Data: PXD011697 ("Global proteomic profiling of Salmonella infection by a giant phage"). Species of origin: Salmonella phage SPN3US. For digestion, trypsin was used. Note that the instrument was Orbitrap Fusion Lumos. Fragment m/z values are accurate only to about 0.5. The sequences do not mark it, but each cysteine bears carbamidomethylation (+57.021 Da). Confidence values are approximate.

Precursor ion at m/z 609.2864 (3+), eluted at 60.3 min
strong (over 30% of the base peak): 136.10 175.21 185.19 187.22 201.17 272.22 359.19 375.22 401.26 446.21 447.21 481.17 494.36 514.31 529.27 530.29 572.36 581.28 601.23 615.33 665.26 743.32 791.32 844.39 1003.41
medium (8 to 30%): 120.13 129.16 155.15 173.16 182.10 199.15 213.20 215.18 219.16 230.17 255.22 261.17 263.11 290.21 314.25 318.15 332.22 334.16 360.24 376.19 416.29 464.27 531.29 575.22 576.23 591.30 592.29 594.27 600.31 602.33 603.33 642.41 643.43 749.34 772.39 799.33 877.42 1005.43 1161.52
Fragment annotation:
y1: 175.21
y2: 272.22
y3: 401.26
y3++: 201.17
y4: 514.31
y5: 615.33
y6: 743.32
y7: 844.39
y10: 1161.52
y10++: 581.28
b2: 263.11
b3: 334.16
b4: 481.17
b5: 594.27
b6: 665.26
imm Y: 136.10
Sequences that fit:
1. DM(ox)AM(ox)LAPGYTQTLEPR - 99%
Modified residues: oxidation on M2 and oxidation on M4
Error: -0.7 ppm
Matched intensity: 32%
Bonds covered: 12 of 15
Neutral mass: 1824.837 Da
Residues the ladder does not order: D1-M2, P7-Y9